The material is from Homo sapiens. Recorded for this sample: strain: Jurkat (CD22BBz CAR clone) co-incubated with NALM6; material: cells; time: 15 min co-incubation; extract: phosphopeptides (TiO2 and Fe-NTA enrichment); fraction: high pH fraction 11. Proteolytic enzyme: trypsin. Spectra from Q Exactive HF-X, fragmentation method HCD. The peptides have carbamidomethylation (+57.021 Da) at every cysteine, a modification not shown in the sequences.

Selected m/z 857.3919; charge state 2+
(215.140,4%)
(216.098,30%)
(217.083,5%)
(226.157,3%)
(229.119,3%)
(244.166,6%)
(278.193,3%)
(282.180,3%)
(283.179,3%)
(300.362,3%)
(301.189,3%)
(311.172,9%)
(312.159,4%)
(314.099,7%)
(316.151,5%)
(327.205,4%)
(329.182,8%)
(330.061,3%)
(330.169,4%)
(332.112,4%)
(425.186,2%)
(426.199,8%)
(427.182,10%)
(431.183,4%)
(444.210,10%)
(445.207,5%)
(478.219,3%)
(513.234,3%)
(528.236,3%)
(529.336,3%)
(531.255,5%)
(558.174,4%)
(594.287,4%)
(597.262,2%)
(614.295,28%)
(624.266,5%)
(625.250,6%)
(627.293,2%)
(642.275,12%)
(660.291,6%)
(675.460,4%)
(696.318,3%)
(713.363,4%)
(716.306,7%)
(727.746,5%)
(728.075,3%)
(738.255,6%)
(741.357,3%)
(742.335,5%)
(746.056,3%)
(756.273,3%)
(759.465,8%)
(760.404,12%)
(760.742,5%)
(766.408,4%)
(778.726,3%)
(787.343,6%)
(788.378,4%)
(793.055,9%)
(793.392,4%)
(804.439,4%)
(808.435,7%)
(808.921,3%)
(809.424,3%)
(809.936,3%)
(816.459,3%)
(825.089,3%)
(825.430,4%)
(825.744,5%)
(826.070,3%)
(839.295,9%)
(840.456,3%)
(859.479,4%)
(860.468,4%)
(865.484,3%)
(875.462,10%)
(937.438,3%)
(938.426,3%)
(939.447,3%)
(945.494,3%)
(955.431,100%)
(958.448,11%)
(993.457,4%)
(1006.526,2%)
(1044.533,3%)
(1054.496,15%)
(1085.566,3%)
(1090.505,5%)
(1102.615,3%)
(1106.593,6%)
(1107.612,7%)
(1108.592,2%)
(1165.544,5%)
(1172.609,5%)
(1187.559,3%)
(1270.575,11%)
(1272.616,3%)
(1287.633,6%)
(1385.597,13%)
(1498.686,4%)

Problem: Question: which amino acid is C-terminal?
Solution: That is lysine (K).

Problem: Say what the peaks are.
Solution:
y2+ +PK 244.166
y3+ +T[Phospho] 425.186
y5+ +YQ 716.306
y6+ +A 787.343
y8+ +PA 955.431
y8++ 478.219
y9+ +V 1054.496
y11+ +SE 1270.575
y12+ +D 1385.597
y13+ +L 1498.686
b2+ +NT 216.098
b3+ +L 329.182
b4+ +D 444.210
b6+ +SE 660.291
y2-H2O+ 226.157
y3-H3PO4+ 327.205
y7-H3PO4+ 760.404
y10-H3PO4+ 1085.566
y10-H2O+ 1165.544
y11-H3PO4+ 1172.609
y12-H3PO4+ 1287.633
b3-H2O+ 311.172
b3-NH3+ 312.159
b4-H2O+ 426.199
b4-NH3+ 427.182
b5-H2O+ 513.234
b6-H2O+ 642.275
b7-NH3+ 742.335
a3+ 301.189
int. TL 215.140
int. SE 217.083
int. LD 229.119
int. DSE-H2O 314.099
int. LDS 316.151
int. TLD 330.169
int. DSE 332.112
int. PAAYQ 531.255

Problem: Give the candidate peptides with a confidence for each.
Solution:
1) NTLDSEVPAAYQT[Phospho]PK, probability 0.98

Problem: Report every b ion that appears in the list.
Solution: b2, b3, b4 and b6.